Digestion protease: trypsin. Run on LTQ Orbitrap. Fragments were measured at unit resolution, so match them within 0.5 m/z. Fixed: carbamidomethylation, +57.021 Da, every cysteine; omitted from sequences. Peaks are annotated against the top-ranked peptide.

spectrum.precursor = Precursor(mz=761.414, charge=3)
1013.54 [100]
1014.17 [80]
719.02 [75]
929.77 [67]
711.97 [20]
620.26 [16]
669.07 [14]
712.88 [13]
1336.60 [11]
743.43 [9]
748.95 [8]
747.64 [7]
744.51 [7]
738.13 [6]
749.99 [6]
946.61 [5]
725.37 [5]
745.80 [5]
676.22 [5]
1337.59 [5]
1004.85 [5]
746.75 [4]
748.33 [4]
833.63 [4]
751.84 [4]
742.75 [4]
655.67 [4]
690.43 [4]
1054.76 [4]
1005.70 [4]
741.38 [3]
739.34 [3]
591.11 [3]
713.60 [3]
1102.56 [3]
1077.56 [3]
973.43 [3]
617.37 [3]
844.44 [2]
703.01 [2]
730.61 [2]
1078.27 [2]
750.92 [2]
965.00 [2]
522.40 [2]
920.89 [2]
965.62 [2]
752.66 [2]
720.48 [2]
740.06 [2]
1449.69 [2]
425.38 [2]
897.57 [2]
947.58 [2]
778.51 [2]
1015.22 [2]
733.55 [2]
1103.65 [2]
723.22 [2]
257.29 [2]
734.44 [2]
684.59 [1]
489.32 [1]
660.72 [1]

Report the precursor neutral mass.
2281.220 Da = 3 × (m/z − 1.00728).

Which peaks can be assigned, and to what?
617.37 → y5
844.44 → y7 +NI
973.43 → y8 +E
1102.56 → y9 +E
1336.60 → y11 +PH
669.07 → y11++
1449.69 → y12 +L
725.37 → y12++
929.77 → y16++
965.00 → y17++ +A
1013.54 → y18++ +P
676.22 → y18+++
1077.56 → y19++ +K
719.02 → y19+++
720.48 → b7
946.61 → b9 +LL
591.11 → b11++ +PH
655.67 → b12++ +E
1054.76 → b19++
620.26 → y10++ or y16+++
947.58 → b9 13C
1103.65 → y9 13C
1337.59 → y11 13C

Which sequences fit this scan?
KKPAPPTLLPHEENIQNAER
ID confidence: 99%

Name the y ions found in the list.
y5, y7, y8, y9, y11, y12, y16, y17, y18 and y19.